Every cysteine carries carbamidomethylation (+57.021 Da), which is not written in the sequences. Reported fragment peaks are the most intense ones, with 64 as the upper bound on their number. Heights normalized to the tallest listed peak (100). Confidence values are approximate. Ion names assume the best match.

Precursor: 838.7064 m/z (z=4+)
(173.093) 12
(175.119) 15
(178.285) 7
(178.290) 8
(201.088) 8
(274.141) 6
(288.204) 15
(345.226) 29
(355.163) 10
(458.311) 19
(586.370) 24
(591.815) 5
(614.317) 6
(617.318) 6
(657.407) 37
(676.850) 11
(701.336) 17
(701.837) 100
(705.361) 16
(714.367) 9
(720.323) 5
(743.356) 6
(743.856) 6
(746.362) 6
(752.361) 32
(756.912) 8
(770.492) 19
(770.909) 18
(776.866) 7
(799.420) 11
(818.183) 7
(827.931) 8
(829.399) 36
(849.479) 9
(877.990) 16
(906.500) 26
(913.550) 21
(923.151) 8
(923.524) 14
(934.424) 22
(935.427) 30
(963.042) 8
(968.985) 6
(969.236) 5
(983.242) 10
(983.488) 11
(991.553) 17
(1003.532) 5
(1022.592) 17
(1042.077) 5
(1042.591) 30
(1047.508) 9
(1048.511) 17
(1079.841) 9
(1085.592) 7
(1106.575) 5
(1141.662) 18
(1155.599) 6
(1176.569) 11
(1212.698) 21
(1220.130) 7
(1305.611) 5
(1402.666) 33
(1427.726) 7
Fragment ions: 175.12 -> y1 +R; 288.20 -> y2 +I; 345.23 -> y3 +G; 458.31 -> y4 +L; 586.37 -> y5 +Q; 657.41 -> y6 +A; 770.49 -> y7 +L; 913.55 -> y8 +E(+14.02); 1042.59 -> y9 +E; 1141.66 -> y10 +V; 1212.70 -> y11 +A; 849.48 -> y16(2+); 877.99 -> y17(2+) +G; 906.50 -> y18(2+) +G; 963.04 -> y19(2+) +I; 991.55 -> y20(2+) +G; 1042.08 -> y21(2+) +T; 1085.59 -> y22(2+) +S; 201.09 -> b2 +AE; 614.32 -> b6; 923.52 -> b9 +PVI; 1022.59 -> b10 +V; 591.82 -> b11(2+) +C; 1427.73 -> b14 +STG; 714.37 -> b14(2+); 770.91 -> b15(2+) +I; 799.42 -> b16(2+) +G; 827.93 -> b17(2+) +G; 1155.60 -> b24(2+); 1220.13 -> b25(2+) +E; 676.85 -> b13-H2O(2+); 705.36 -> b14-H2O(2+); 173.09 -> a2
Possible peptides:
  AELDGKPVIVCSTGIGGPSTSIAVEE(+14.02)LAQLGIR, 90%
Elemental formula: C145H247N39O49S
Matched intensity: 52%
Cleavages seen: 22 of 32
Source protein: Uridine phosphorylase (udp, P12758)
Organism: Escherichia coli
Neutral mass: 3350.796 Da
Stretches of unproven order: A1-E2, L3-K6, P7-I9, P18-I22

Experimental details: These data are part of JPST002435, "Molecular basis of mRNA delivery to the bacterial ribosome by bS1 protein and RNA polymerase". Sample origin: Escherichia coli. Recorded for this sample: fraction: peptide SEC fraction 5. Peptides were produced with trypsin as the protease. Mass spectrometer Orbitrap Fusion Lumos, fragmentation HCD.